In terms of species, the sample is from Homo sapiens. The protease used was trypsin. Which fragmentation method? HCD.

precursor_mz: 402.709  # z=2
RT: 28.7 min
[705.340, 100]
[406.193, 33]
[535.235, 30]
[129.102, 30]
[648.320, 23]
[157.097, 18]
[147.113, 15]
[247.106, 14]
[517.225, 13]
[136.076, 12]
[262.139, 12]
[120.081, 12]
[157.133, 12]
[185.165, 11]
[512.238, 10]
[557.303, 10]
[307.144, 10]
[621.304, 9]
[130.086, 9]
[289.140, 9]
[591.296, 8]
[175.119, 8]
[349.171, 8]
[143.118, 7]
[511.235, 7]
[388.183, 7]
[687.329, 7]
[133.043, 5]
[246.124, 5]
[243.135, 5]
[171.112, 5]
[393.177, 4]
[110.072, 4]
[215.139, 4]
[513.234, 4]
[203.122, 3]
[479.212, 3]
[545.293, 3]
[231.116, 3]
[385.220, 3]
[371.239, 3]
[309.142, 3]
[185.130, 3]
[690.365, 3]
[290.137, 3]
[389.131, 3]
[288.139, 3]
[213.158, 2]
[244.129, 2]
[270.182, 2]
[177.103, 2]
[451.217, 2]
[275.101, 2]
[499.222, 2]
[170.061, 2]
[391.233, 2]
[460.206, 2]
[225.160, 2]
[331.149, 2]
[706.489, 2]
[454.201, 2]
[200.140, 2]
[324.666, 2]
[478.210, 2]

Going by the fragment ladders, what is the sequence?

The neutral mass of the precursor (m/z 402.709, 2+) is 803.403 Da.

y ladder, starting at 19.018 for water plus a proton, read from the C-terminus:
y1 147.113: +128.095 = K
y2 262.139: +115.026 = D
y3 349.171: +87.032 = S
y4 406.193: +57.022 = G
y5 535.235: +129.042 = E
y6 648.320: +113.085 = L/I
y7 705.340: +57.020 = G
From the final y ion to the full peptide (MH+): 99.07 = V

Reading the b ions from the N-terminus, with a proton (1.007) as the start:
b? 157.097: +156.090 = tentatively R, or G + V, order unknown
b? 270.182: +113.085 = L/I

Result: VGLEGSDK, 803.402 Da (calculated). The masses do not tell L from I, so that choice is not read from the ladders.

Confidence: 99%
Matched peaks: 129.10 is a2 | 130.09 is y1-17 | 143.12 is internal GL-28 | 147.11 is y1 | 157.10 is b2 | 171.11 is internal GL | 215.14 is internal LE-28 | 243.14 is internal LE | 244.13 is y2-18 | 262.14 is y2 | 270.18 is b3 | 324.67 is y6^2 | 349.17 is y3 | 388.18 is y4-18 | 389.13 is internal EGSD | 406.19 is y4 | 517.23 is y5-18 | 535.24 is y5 | 648.32 is y6 | 687.33 is y7-18 | 705.34 is y7